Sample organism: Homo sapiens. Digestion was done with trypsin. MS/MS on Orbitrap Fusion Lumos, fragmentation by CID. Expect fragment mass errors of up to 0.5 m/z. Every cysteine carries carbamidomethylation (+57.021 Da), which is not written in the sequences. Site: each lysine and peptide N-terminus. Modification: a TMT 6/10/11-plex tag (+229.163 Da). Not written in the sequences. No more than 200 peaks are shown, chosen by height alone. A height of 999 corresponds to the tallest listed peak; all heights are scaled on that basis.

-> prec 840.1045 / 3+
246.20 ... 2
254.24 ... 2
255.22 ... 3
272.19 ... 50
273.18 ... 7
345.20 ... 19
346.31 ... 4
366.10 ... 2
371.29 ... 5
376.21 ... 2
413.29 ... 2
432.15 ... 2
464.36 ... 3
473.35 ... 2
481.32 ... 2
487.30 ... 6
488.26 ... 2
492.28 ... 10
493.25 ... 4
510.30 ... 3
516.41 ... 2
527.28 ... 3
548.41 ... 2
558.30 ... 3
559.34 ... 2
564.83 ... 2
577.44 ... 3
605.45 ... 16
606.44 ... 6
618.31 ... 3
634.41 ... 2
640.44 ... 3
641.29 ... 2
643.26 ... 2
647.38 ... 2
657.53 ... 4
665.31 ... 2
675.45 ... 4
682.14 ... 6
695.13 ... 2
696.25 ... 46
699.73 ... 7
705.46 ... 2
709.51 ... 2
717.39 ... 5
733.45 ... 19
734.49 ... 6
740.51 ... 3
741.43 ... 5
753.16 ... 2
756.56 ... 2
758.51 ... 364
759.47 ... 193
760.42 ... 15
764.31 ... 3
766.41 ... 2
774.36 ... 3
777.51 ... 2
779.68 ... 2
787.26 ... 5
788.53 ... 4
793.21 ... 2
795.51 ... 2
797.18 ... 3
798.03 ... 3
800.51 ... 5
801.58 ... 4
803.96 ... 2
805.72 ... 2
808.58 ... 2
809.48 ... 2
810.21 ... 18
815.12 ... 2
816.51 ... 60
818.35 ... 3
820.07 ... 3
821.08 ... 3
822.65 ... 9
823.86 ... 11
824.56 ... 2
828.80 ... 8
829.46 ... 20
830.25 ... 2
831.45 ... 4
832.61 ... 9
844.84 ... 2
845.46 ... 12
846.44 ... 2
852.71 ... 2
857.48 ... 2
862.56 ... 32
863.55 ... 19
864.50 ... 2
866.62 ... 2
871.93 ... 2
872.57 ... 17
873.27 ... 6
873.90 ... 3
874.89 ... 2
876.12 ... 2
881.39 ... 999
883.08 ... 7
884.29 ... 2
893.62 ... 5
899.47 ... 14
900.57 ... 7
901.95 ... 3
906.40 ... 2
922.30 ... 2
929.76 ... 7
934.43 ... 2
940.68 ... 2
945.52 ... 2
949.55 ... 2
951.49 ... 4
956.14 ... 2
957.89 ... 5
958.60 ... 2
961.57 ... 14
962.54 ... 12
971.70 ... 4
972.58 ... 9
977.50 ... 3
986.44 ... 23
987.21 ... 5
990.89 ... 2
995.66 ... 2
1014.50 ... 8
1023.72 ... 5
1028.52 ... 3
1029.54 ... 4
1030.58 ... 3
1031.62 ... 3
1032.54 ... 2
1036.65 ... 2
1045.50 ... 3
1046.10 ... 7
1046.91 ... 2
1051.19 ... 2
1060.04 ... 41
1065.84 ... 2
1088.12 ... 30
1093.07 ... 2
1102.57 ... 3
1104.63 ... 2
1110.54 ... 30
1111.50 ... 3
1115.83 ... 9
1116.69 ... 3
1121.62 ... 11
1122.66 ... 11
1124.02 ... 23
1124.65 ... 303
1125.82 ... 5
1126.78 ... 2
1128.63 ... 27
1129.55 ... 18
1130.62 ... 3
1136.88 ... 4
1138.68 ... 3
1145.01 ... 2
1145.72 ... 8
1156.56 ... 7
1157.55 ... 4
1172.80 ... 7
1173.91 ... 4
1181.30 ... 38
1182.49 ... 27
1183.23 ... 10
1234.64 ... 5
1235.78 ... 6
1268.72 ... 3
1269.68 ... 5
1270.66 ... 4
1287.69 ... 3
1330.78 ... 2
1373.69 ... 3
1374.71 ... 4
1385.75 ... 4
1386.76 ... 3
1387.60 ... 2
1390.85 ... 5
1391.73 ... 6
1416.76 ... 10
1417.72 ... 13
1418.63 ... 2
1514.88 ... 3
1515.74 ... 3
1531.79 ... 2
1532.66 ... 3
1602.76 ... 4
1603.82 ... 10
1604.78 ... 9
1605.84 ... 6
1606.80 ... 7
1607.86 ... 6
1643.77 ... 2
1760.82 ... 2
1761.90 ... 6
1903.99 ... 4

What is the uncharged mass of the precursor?
2517.292 Da, which is the difference m/z − 1.00728 multiplied by 3.

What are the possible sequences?
DFLQEVCLRPSADPIFEPR
ID confidence: almost certain, 99%

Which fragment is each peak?
272.19 -> y2, 696.25 -> b9²⁺, 758.51 -> y6, 759.47 -> y6 isotope, 862.56 -> b5, 863.55 -> b5 isotope, 881.39 -> b13²⁺, 986.44 -> b15²⁺, 1060.04 -> b16²⁺, 1110.54 -> y10-H2O, 1111.50 -> y10-H2O isotope, 1124.02 -> b17²⁺, 1128.63 -> y10, 1129.55 -> y10 isotope

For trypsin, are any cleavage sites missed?
No missed sites.

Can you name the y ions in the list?
y2, y6 and y10.

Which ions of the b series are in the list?
b5, b9, b13, b15, b16 and b17.

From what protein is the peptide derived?
Bromodomain adjacent to zinc finger domain protein 2A (BAZ2A, Q9UIF9), residues 1474 to 1492.